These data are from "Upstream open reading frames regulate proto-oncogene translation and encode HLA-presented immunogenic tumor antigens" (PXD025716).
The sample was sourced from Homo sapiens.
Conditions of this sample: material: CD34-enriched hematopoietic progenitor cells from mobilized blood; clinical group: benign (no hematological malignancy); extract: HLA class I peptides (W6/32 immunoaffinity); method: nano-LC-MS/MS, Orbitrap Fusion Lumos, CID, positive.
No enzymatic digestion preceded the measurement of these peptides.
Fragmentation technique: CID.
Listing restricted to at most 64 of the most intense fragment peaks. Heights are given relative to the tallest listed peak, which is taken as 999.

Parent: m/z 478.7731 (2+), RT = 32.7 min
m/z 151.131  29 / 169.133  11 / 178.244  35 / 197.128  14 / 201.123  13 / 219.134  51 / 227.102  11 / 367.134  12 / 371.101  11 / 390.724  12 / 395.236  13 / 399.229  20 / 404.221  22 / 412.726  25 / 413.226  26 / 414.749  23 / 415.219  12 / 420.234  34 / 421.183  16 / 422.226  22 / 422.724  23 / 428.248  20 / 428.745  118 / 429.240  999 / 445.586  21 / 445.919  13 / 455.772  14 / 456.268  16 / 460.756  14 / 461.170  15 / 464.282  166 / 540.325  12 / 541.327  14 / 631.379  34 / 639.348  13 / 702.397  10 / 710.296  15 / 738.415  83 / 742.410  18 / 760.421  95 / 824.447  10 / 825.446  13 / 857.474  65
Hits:
1) VPENKGISL (prob. 0.99)
Mods: none | Chemical formula: C42H73N11O14 | Theoretical neutral mass: 955.5338 Da | Mass error: -2.3 ppm | Cleavages seen: 5 of 8 | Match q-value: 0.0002 | Residues whose order the peaks leave open: N4-I7
Explained peaks:
a2 169.133
b2 197.128
y2-H2O 201.123
y2 219.134
int. PE 227.102
b8-H2O(2+) 404.221
b8(2+) 413.226
y8-H2O(2+) 420.234
y8(2+) 429.240
y6 631.379
int. PENKGI 639.348
b7 738.415
y7-H2O 742.410
y7 760.421
b8 825.446
y8 857.474